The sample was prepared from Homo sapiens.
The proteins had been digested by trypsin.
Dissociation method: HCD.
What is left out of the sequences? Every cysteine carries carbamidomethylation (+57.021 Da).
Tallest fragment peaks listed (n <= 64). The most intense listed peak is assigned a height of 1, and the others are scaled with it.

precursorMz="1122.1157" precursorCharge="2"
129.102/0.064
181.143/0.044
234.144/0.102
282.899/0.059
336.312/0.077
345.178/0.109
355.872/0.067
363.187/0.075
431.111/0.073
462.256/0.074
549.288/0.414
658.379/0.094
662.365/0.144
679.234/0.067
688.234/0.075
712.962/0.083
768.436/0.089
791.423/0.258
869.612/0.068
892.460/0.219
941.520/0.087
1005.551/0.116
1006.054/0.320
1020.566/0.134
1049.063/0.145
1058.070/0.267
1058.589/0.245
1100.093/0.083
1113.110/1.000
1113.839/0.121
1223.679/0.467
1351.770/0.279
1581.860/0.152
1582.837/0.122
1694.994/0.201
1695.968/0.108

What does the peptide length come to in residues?
Residues: 19.

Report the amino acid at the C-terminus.
Lysine, K.

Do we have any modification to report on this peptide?
No modifications to list.

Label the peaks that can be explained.
234.144: y2, 363.187: y3, 462.256: y4, 549.288: y5, 662.365: y6, 791.423: y7, 892.460: y8, 1020.566: y9, 768.436: b6, 1223.679: b10, 1351.770: b11, 1581.860: b13, 1005.551: b17^2+, 1049.063: b18^2+, 129.102: y1-H2O, 345.178: y3-H2O, 1113.110: precursor-H2O^2+

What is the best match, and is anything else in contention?
ELQQIRINEVKTEISVESK
Estimated confidence: 0.99

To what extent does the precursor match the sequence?
theoretical_mz=1122.1157; error=0.0 ppm.

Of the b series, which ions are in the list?
b6, b10, b11, b13, b17 and b18.

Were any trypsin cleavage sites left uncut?
Missed after R6 and K11; count 2.